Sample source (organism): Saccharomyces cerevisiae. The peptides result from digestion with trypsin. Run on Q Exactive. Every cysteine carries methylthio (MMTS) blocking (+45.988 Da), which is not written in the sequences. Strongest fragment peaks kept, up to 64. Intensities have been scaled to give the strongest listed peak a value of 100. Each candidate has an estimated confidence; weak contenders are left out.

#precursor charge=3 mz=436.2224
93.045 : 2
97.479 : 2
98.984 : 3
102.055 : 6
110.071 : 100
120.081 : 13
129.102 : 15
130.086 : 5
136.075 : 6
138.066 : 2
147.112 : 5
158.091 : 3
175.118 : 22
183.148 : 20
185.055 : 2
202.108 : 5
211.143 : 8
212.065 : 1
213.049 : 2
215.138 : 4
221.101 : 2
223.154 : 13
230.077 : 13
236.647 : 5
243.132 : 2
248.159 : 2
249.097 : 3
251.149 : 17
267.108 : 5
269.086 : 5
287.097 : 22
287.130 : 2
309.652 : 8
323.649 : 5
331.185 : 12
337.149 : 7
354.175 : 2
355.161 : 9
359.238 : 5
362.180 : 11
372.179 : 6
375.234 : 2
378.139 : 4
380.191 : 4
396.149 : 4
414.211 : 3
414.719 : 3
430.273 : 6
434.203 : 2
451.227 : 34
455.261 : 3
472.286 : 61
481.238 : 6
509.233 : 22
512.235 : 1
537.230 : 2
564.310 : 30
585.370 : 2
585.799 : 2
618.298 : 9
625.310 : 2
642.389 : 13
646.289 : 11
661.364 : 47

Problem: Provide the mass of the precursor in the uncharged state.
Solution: Take the m/z, subtract 1.00728, multiply what remains by 3, and you get 1305.645 Da.

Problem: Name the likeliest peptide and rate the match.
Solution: HLEEHPLFER
Confidence: 0.99

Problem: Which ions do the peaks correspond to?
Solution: {"175.118": "y1+", "451.227": "y3+", "564.310": "y4+", "661.364": "y5+", "331.185": "y5++", "251.149": "b2+", "380.191": "b3+", "509.233": "b4+", "646.289": "b5+", "323.649": "b5++", "372.179": "b6++", "158.091": "y1-NH3+", "287.130": "y2-NH3+", "434.203": "y3-NH3+", "362.180": "b3-H2O+", "223.154": "a2+", "481.238": "a4+", "618.298": "a5+", "183.148": "int PL-CO", "211.143": "int PL", "215.138": "int LE-CO", "243.132": "int LE", "249.097": "int EH-H2O", "267.108": "int EH", "378.139": "int EEH-H2O", "396.149": "int EEH", "102.055": "imm(E)", "110.071": "imm(H)", "120.081": "imm(F)"}

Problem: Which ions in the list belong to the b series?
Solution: b2, b3, b4, b5 and b6.

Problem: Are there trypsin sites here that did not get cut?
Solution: It has none.